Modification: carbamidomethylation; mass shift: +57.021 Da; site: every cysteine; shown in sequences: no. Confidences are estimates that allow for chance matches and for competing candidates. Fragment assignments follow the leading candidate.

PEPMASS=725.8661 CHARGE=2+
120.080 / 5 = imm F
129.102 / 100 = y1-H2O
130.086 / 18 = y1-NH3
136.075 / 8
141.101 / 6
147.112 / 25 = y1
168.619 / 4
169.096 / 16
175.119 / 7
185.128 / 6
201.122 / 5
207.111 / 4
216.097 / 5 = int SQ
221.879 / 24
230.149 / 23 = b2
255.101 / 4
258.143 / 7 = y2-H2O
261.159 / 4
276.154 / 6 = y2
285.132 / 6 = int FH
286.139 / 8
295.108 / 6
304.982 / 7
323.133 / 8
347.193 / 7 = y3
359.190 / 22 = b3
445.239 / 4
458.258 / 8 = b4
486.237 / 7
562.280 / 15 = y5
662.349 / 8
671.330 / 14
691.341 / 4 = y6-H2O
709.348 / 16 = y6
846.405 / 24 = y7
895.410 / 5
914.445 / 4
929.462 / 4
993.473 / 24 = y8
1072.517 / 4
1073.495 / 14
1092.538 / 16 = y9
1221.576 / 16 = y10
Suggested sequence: TKEVFHFSQAEK 99%
Monoisotopic mass: 1449.7252 Da | Precursor error: -5.2 ppm | Matched intensity: 66% | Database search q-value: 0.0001 | From protein: E3 ubiquitin-protein transferase MAEA (Maea, Q4VC33) | Taxon: Mus musculus

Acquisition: Sample origin: Mus musculus. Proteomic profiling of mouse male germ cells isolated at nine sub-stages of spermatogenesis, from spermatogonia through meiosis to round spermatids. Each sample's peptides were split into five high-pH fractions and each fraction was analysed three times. Enzymatic digestion was performed using trypsin. Acquisition: HCD on Q Exactive HF.